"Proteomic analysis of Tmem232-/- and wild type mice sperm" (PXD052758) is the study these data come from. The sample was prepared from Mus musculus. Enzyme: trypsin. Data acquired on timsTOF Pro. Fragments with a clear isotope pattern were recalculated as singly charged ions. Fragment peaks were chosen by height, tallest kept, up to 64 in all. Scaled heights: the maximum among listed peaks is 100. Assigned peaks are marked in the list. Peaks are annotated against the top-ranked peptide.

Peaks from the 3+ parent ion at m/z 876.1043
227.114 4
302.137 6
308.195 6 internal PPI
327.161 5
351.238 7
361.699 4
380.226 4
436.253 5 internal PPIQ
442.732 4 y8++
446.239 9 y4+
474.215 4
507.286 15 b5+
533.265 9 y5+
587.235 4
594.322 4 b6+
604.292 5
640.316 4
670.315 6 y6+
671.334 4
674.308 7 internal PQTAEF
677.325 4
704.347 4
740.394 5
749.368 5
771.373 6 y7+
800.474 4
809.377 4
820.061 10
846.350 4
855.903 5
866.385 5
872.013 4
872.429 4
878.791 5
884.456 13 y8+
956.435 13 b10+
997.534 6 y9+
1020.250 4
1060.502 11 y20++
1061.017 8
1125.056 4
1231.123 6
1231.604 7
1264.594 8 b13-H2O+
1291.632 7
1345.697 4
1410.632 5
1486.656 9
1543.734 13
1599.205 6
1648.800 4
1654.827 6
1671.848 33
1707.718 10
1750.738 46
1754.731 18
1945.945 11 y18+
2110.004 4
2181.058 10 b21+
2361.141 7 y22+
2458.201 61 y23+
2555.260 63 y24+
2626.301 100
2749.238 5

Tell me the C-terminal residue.
Arginine (R).

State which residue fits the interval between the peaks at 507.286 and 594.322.
For a gap of 87.036, the match is serine (S), with residue mass 87.032.

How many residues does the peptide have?
Residues: 25.

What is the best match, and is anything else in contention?
- APPIQSSSGMPQTAEFILTHSPSSR [0.99]

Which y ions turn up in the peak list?
y4, y5, y6, y7, y8, y9, y18, y20, y22, y23 and y24.